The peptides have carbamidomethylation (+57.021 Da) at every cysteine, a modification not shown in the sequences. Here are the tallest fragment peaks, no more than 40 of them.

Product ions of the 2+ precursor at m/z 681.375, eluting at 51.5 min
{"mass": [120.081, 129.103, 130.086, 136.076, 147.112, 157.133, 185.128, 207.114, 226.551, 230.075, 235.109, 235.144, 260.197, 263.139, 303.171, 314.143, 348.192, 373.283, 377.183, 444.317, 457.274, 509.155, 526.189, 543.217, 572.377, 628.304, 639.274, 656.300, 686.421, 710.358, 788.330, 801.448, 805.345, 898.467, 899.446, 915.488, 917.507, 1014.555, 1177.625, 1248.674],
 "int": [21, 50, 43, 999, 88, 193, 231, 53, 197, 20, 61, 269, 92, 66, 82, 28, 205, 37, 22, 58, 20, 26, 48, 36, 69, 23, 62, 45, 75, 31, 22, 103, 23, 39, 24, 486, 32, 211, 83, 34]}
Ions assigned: 136.076 Y immonium; 915.488 y9; 235.144 int. YV-CO; 185.128 b2; 1014.555 y10; 348.192 b3; 157.133 a2; 801.448 y8; 260.197 y2; 147.112 y1; 1177.625 y11; 686.421 y7; 572.377 y6; 263.139 int. YV; 235.109 int. AY; 444.317 y4; 207.114 int. AY-CO; 129.103 y1-H2O; 130.086 y1-NH3; 898.467 y9-NH3; 373.283 y3; 1248.674 y12; 314.143 int. NGAA; 377.183 int. YVN; 230.075 int. ND
ID: LAYVNDNGAAIIK
Assignment confidence: very strong, 99%
Intensity explained: 84% | Observed mass: 1360.735 Da

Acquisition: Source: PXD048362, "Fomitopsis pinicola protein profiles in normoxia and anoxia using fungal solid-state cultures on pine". Species of origin: Fomitopsis pinicola. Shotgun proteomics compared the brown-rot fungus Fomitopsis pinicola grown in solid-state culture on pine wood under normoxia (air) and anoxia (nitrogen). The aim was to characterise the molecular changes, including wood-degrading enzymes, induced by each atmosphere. The protease used was trypsin. The mass spectrometer used for acquisition was Orbitrap Exploris 480.